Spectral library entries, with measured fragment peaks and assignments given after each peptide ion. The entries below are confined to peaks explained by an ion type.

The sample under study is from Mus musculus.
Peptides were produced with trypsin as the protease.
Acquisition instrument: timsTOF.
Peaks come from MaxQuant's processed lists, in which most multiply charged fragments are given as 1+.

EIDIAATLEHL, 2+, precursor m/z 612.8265
754.408=999 "y(7)+" / 215.139=712 "a(2)+" / 982.519=582 "y(9)+" / 683.371=548 "y(6)+"
269.160=430 "y(2)+" / 340.149=390 "b(3)-H2O+" / 201.123=329 "int ID-CO" / 358.159=275 "b(3)+"
453.232=215 "b(4)-H2O+" / 225.123=197 "b(2)-H2O+" / 867.484=188 "y(8)+" / 243.133=146 "b(2)+"
665.362=134 "y(6)-H2O+" / 398.203=124 "y(3)+" / 511.287=124 "y(4)+" / 524.273=122 "b(5)-H2O+"
229.117=113 "int ID" / 380.193=95 "y(3)-H2O+" / 173.092=95 "int AT" / 595.314=69 "b(6)-H2O+"
443.248=57 "a(4)+" / 251.150=56 "y(2)-H2O+" / 300.155=53 "int DIA" / 471.246=45 "b(4)+"
542.287=41 "b(5)+" / 481.241=35 "int TLEH"
Match probability: 0.99

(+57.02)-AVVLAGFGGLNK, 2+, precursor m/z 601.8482
86.097=999 "L/I immonium" / 200.139=593 "a(2)+" / 120.081=451 "F immonium" / 228.134=374 "b(2)+"
129.102=328 "y(1)-H2O+" / 101.071=314 "a(1)+" / 975.565=178 "y(10)+" / 84.081=172 "K-NH3 immonium"
327.202=144 "b(3)+" / 763.412=127 "y(8)+" / 147.113=115 "y(1)+" / 876.493=105 "y(9)+"
692.373=93 "y(7)+" / 130.086=80 "y(1)-NH3+" / 261.156=69 "y(2)+" / 87.056=61 "N immonium"
488.288=42 "y(5)+" / 242.149=38 "int LAG" / 285.154=29 "int GLN" / 244.131=28 "y(2)-NH3+"
129.066=28 "b(1)+"
Match probability: 0.85